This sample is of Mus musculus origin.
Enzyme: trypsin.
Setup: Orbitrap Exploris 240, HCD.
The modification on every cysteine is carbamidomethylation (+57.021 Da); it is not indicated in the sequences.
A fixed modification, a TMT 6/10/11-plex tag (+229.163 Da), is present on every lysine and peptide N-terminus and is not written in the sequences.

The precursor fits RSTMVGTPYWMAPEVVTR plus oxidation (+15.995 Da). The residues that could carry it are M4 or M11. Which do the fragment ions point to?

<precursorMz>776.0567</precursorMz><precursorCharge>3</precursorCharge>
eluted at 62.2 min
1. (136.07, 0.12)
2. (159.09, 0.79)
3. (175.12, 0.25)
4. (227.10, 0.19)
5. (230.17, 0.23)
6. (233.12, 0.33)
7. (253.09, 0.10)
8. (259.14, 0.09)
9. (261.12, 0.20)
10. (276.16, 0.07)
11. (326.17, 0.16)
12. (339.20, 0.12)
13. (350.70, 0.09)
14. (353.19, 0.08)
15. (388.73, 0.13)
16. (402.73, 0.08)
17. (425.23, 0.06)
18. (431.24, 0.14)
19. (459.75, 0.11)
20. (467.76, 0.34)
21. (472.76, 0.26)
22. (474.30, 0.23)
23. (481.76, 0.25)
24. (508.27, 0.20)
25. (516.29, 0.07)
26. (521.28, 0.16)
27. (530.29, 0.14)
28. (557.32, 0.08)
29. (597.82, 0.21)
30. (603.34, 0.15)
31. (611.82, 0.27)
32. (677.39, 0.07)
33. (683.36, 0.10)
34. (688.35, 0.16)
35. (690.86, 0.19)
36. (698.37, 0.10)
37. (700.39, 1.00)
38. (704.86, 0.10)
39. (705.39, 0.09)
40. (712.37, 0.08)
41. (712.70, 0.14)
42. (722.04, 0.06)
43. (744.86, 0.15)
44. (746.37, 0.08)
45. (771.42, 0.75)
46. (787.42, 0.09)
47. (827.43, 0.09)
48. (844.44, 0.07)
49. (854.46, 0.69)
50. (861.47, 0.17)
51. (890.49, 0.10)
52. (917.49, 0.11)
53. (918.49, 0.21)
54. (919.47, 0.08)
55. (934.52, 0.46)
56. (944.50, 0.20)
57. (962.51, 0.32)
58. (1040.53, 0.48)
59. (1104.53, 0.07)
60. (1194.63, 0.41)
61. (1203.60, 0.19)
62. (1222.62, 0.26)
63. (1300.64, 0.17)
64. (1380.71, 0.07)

Ion evidence (b9²⁺ at 611.82, b7 at 962.51 and b9 at 1222.62) fits M11, not M4. The modification lies on M11, hence RSTMVGTPYWM[Oxidation]APEVVTR.

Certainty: very high, 99%
Peaks accounted for: 136.07: imm Y; 159.09: imm W; 175.12: y1; 227.10: internal PE; 230.17: whole tag; 233.12: internal PY-CO; 259.14: y2-NH3; 261.12: internal PY; 276.16: y2; 326.17: internal PEV; 350.70: y6²⁺; 353.19: b4²⁺; 402.73: b5²⁺; 425.23: internal PEVV; 431.24: b6²⁺; 472.76: b7-H2O²⁺; 474.30: y4; 481.76: b7²⁺; 521.28: b8-H2O²⁺; 530.29: b8²⁺; 557.32: b3-NH3; 603.34: y5; 611.82: b9²⁺; 683.36: y6-NH3; 688.35: b4-NH3; 700.39: y6; 704.86: b10²⁺; 771.42: y7; 787.42: b5-NH3; 844.44: b6-NH3; 854.46: y8-CH4SO; 861.47: b6; 934.52: a7; 944.50: b7-H2O; 962.51: b7; 1040.53: y9-CH4SO; 1104.53: y9; 1194.63: a9; 1203.60: y10-CH4SO; 1222.62: b9; 1300.64: y11-CH4SO